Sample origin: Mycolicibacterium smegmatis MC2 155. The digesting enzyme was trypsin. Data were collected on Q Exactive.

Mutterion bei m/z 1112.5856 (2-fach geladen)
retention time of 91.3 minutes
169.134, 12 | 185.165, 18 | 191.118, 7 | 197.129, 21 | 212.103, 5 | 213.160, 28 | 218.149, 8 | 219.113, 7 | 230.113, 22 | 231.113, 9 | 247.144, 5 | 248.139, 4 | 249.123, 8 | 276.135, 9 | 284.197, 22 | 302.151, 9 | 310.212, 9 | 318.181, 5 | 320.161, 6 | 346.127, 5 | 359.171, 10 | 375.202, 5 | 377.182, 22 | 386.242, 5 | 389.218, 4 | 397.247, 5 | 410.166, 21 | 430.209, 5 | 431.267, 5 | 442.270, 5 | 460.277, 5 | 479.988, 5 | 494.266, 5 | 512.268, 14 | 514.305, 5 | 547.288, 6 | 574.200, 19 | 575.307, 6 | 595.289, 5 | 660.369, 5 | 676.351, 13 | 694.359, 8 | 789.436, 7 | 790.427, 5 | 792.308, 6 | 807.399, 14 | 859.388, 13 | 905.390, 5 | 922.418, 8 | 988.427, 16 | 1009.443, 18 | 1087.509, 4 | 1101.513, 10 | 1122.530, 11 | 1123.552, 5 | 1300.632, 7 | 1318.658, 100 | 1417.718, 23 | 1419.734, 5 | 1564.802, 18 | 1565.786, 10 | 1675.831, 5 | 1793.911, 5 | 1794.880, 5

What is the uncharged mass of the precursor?
Take the m/z, subtract 1.00728, multiply what remains by 2, and you get 2223.157 Da.

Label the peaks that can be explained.
218.149 (y(2)+ +AK) | 460.277 (y(4)+ +EL) | 575.307 (y(5)+ +D) | 676.351 (y(6)+ +T) | 807.399 (y(7)+ +M) | 922.418 (y(8)+ +D) | 1009.443 (y(9)+ +S) | 1122.530 (y(10)+ +L) | 1318.658 (y(12)+ +PV) | 1417.718 (y(13)+ +V) | 1564.802 (y(14)+ +F) | 1793.911 (y(16)+ +TQ) | 213.160 (b(2)+ +LV) | 284.197 (b(3)+ +A) | 431.267 (b(4)+ +F) | 660.369 (b(6)+ +TQ) | 442.270 (y(4)-H2O+) | 905.390 (y(8)-NH3+) | 1300.632 (y(12)-H2O+) | 1675.831 (y(15)-NH3+) | 514.305 (b(5)-H2O+) | 789.436 (b(7)-H2O+) | 790.427 (b(7)-NH3+) | 185.165 (a(2)+) | 169.134 (internal VP-CO) | 191.118 (internal AF-CO) | 197.129 (internal VP) | 212.103 (internal TQ-H2O) | 219.113 (internal AF) | 230.113 (internal TQ) | 231.113 (internal FT-H2O) | 247.144 (internal FV) | 248.139 (internal QF-CO) | 249.123 (internal FT) | 276.135 (internal QF) | 302.151 (internal AFT-H2O) | 310.212 (internal PVL) | 318.181 (internal VAF) | 320.161 (internal AFT) | 346.127 (internal TDE) | 359.171 (internal FTQ-H2O) | 375.202 (internal QFV) | 377.182 (internal FTQ) | 397.247 (internal PVLS) | 512.268 (internal PVLSD)

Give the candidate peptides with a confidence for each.
LVAFTQFVPVLSDMTDELAK [secure, 99%]